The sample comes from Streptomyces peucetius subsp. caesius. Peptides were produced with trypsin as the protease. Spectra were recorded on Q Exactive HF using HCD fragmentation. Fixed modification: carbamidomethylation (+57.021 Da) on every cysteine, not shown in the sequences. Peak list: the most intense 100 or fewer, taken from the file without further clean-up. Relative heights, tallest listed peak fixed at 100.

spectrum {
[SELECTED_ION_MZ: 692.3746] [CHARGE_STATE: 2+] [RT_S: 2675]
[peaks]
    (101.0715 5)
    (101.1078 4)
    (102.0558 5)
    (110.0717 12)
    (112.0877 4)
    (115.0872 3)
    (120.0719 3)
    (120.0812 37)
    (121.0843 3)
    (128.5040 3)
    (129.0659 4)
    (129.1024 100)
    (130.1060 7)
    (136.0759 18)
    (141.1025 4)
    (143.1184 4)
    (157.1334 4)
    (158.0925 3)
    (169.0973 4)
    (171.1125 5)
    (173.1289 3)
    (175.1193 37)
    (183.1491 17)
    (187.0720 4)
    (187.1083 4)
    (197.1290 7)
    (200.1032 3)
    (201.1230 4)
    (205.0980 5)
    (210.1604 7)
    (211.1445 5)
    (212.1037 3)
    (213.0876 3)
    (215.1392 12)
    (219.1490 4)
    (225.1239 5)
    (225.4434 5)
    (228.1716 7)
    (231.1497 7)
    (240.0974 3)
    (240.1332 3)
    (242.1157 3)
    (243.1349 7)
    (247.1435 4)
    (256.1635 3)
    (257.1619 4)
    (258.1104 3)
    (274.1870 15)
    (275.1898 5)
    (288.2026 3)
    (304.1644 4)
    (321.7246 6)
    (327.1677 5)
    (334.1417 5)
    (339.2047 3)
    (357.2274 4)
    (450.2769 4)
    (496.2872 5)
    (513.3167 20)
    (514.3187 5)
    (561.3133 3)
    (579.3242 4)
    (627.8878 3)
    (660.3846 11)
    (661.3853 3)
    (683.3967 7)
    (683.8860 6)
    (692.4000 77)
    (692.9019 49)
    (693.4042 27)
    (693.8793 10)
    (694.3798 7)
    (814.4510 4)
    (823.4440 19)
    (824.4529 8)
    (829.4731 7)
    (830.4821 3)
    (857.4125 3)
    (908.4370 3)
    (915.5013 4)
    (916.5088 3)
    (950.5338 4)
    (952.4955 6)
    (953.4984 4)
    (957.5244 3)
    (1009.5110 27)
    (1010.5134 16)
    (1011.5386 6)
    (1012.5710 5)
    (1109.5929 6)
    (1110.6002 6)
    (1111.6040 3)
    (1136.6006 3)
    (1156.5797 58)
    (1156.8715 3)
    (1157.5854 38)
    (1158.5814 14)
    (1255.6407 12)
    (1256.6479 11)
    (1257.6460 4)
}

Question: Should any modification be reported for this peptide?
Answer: No modification to report.

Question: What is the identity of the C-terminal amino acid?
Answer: Arginine, symbol R.

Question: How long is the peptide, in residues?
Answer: Number of residues: 12.

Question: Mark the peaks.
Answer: 101.1078 a1, 102.0558 Imm-E, 112.0877 Imm-R-17, 120.0812 Imm-F, 121.0843 Imm-F 13C, 136.0759 Imm-Y, 141.1025 int(PA-28), 143.1184 int(AV-28), 158.0925 y1-17, 169.0973 int(PA), 171.1125 int(AV), 175.1193 y1, 187.0720 int(GE), 205.0980 int(FG), 210.1604 b2-18, 211.1445 b2-17, 219.1490 int(VF-28), 228.1716 b2, 240.1332 int(PAA), 247.1435 int(VF), 257.1619 y2-17, 274.1870 y2, 275.1898 y2 13C, 304.1644 int(VFG), 334.1417 int(FGE), 339.2047 int(PAAV), 357.2274 b3-18, 496.2872 y5-17, 513.3167 y5, 514.3187 y5 13C, 561.3133 b5, 660.3846 y6, 661.3853 y6 13C, 823.4440 y7, 824.4529 y7 13C, 952.4955 y8, 953.4984 y8 13C, 1009.5110 y9, 1010.5134 y9 13C, 1156.5797 y10, 1157.5854 y10 13C, 1158.5814 y10 13C2, 1255.6407 y11, 1256.6479 y11 13C, 1257.6460 y11 13C2

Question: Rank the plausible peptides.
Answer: KVFGEYFPAAVR - almost certain

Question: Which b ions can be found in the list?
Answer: b2 and b5.